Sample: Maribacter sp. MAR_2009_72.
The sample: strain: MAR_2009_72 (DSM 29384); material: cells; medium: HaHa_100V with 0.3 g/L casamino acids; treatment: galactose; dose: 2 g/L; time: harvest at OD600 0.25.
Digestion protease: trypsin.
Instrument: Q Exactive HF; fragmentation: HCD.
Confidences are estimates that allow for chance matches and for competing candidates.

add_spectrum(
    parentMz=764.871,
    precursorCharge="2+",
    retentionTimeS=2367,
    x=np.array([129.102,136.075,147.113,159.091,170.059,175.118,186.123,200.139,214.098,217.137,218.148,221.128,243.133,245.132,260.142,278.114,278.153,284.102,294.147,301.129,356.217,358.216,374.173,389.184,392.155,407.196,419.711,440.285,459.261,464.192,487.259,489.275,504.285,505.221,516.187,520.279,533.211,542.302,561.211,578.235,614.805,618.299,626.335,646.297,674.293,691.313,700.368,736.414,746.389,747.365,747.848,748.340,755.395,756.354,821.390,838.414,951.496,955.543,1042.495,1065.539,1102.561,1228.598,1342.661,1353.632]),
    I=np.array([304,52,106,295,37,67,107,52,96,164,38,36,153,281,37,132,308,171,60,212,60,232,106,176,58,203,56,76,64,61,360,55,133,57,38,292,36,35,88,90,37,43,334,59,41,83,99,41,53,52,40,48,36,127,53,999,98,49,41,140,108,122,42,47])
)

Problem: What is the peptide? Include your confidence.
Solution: WNYNIPDHTVNR
Match probability: 99%

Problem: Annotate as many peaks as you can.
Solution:
y1 175.118
y4 489.275
y5 626.335
y7 838.414
y7++ 419.711
y8 951.496
y9 1065.539
y10 1228.598
y10++ 614.805
b2 301.129
b3 464.192
b4 578.235
b5 691.313
y7-NH3 821.390
b2-NH3 284.102
b4-NH3 561.211
b5-NH3 674.293
parent-NH3++ 756.354
internal-NY 278.114
internal-NYN 392.155
imm Y 136.075
imm W 159.091

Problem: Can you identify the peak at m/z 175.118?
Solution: m/z 175.118 is due to y1, that is, the last residue (R), charge 1+.

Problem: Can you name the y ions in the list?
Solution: y1, y4, y5, y7, y8, y9 and y10.